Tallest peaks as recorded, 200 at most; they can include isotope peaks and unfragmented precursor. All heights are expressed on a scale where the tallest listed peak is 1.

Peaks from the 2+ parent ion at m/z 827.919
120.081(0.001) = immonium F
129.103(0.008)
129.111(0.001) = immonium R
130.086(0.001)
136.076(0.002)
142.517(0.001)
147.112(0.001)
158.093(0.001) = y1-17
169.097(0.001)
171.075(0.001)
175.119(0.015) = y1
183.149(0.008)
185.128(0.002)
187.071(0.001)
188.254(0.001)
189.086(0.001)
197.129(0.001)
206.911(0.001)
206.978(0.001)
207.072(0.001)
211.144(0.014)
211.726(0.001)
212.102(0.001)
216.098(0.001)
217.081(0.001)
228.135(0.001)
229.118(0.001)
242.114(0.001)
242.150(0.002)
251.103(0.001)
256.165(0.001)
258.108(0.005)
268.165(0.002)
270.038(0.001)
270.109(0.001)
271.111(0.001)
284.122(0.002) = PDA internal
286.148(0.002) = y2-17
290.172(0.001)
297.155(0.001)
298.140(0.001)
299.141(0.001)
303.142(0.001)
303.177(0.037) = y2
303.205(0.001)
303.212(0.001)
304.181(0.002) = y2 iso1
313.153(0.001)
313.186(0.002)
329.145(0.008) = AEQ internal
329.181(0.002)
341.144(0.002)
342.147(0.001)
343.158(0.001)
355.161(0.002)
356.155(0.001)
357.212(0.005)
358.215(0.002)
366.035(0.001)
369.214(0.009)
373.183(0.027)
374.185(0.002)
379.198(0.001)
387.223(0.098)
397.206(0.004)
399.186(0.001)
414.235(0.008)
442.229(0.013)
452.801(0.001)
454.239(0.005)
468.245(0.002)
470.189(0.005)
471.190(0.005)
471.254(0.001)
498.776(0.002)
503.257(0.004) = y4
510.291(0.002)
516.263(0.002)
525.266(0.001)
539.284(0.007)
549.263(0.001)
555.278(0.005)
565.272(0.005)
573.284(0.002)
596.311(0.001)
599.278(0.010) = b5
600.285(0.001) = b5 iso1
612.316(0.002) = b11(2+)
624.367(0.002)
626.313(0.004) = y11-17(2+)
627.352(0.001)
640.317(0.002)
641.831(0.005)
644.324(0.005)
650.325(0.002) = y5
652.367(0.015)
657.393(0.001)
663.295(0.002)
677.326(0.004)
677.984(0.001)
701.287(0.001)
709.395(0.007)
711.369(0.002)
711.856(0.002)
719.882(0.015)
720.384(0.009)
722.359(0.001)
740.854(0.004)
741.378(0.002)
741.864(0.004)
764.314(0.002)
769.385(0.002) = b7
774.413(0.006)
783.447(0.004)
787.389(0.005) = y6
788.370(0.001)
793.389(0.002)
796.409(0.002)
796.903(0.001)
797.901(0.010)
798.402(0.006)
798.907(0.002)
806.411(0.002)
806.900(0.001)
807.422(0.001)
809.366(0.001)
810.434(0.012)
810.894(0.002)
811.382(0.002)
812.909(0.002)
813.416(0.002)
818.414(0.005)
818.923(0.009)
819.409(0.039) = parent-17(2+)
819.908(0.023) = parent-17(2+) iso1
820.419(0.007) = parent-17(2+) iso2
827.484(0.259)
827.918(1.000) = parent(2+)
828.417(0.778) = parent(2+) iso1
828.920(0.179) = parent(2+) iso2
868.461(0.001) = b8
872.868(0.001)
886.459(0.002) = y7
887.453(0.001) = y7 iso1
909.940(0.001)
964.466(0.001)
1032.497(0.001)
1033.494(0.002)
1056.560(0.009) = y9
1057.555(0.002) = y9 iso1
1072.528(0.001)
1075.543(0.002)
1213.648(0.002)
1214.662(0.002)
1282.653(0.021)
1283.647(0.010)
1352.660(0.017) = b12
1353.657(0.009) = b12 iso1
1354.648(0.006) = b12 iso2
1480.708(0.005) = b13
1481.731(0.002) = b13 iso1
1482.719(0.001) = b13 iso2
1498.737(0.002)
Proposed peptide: TERPDAVVHFAEQR (confidence 99%)
Molecular formula: C71H111N23O23
Intensity explained: 74%
Backbone bonds with an ion: 8 of 13

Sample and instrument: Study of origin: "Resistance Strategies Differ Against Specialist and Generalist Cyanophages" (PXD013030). The sample: organism: Synechococcus; treatment: cyanophage infection. The protease used was trypsin. For these measurements the instrument was Q Exactive and fragmentation was done by HCD.